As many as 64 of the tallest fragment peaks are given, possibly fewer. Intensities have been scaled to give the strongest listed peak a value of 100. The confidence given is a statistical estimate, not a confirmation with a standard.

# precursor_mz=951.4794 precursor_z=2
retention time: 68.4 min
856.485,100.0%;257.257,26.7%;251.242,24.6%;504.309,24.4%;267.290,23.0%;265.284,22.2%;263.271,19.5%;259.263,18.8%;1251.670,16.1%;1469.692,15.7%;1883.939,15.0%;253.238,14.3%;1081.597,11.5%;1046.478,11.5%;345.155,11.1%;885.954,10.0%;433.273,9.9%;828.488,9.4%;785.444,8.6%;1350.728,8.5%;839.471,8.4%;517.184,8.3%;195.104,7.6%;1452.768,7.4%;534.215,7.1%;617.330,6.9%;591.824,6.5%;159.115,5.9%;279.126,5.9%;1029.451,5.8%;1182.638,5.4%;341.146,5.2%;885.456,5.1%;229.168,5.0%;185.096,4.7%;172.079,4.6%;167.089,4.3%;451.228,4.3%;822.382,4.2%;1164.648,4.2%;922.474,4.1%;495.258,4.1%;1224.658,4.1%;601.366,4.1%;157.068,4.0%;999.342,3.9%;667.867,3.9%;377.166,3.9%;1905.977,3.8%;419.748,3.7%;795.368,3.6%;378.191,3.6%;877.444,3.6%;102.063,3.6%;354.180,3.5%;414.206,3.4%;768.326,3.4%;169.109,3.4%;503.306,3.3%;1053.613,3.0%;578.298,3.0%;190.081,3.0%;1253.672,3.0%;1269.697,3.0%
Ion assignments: 190.081 y2; 534.215 y5; 1046.478 y10; 1469.692 y15; 433.273 b1; 504.309 b2; 601.366 b3; 785.444 b5; 856.485 b6; 1081.597 b8; 1182.638 b9; 1269.697 b10; 517.184 y5-NH3; 1029.451 y10-NH3; 839.471 b6-NH3; 1164.648 b9-H2O; 1251.670 b10-H2O; 1350.728 b11-H2O; 1452.768 b12-NH3; 828.488 a6
Candidates: {"(tmtpro)-QAPPSAPQTSVTENGN": "99%"}
Modifications: a TMTpro tag on the N-terminus
Molecular formula: C73[13C]7H129N21[15N]2O30
Matched intensity: 45%
Precursor neutral mass: 1900.944 Da
Cleavage: one end was not made by the enzyme

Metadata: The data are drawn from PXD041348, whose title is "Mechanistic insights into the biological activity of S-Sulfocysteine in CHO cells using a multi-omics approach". Sample from Cricetulus griseus. Conditions of this sample: run type: fraction series; strain: CHO-K1 GS; material: cells; extract: tryptic peptides, high pH reversed-phase fraction; fraction: fraction 1. Digestion: trypsin. Spectrometer: timsTOF Pro.